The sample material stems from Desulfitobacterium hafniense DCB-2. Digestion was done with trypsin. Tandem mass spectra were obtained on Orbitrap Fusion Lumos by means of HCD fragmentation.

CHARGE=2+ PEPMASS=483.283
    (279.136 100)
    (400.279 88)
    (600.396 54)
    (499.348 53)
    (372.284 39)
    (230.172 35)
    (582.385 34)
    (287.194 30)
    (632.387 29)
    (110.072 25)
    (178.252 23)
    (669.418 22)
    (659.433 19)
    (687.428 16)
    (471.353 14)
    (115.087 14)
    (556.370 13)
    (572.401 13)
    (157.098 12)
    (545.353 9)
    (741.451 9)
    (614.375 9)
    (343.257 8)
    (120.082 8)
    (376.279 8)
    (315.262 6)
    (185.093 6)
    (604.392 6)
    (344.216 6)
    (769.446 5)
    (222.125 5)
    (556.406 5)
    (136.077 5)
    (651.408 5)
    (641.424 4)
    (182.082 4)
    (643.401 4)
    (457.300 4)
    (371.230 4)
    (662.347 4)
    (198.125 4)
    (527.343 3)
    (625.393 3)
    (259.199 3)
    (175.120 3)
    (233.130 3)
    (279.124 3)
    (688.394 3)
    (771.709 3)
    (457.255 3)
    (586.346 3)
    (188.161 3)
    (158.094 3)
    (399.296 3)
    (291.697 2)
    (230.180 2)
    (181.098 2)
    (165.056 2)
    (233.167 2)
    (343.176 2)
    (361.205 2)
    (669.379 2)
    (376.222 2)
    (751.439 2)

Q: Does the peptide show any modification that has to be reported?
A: Yes, the peptide has a TMT 6/10/11-plex tag on the N-terminus.

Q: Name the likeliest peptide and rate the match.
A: (+229.16)-GIVTSPY [98%]

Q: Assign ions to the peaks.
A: 136.077 [Y immonium], 157.098 [internal SP-CO], 182.082 [y1], 185.093 [internal SP], 230.172 [intact tag], 259.199 [a1], 279.136 [y2], 287.194 [b1], 372.284 [a2], 400.279 [b2], 471.353 [a3], 499.348 [b3], 572.401 [a4], 582.385 [b4-H2O], 600.396 [b4], 659.433 [a5], 669.418 [b5-H2O], 687.428 [b5]

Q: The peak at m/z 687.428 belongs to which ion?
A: The ion observed at m/z 687.428 is b5. It represents the first 5 residues (GIVTS), charge 1+.

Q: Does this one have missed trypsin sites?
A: Count: 0.

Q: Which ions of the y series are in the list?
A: y1 and y2.

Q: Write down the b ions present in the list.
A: b1, b2, b3, b4 and b5.